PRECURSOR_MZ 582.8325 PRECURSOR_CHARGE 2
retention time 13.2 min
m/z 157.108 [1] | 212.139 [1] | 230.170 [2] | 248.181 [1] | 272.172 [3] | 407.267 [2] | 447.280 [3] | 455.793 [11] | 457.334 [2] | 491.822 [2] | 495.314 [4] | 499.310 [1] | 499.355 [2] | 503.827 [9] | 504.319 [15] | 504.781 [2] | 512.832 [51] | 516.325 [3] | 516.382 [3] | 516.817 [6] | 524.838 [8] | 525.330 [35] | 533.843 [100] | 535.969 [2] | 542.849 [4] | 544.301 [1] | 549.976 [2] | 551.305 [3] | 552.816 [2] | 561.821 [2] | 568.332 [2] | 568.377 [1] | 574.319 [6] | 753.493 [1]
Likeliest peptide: (+229.16)-IRS(+79.97)ARPR 98%
Monoisotopic mass: 1163.6491 Da
Mass error: +1.1 ppm
Explained intensity: 41%
Bond coverage: 3 of 6
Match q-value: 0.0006
Species: Mus musculus
Observed mass: 1163.650 Da
Residues the ladder does not order: I1-R2, A4-R5, P6-R7
Fragment matches: y2 (272.17) | y4 (499.31) | b2 (499.36) | y1-H2O (157.11) | y5-H3PO4 (568.33) | b3-H3PO4 (568.38) | precursor-H3PO4²⁺ (533.84) | precursor-NH3²⁺ (574.32) | tag ion (230.17)

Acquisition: Taxonomy: Mus musculus. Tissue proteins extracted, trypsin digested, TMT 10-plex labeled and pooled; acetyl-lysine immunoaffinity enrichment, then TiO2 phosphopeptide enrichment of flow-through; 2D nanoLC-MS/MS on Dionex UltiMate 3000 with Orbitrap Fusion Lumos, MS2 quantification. Sample details: strain: C57BL/6J; material: quadriceps muscle; extract: TiO2 phosphopeptide enrichment (acetyl-lysine flow-through); sex: male; mixed groups: young, aged, aged + Corylin, pooled reference. The peptides result from digestion with trypsin. Measurements were performed with Orbitrap Fusion Lumos as the instrument.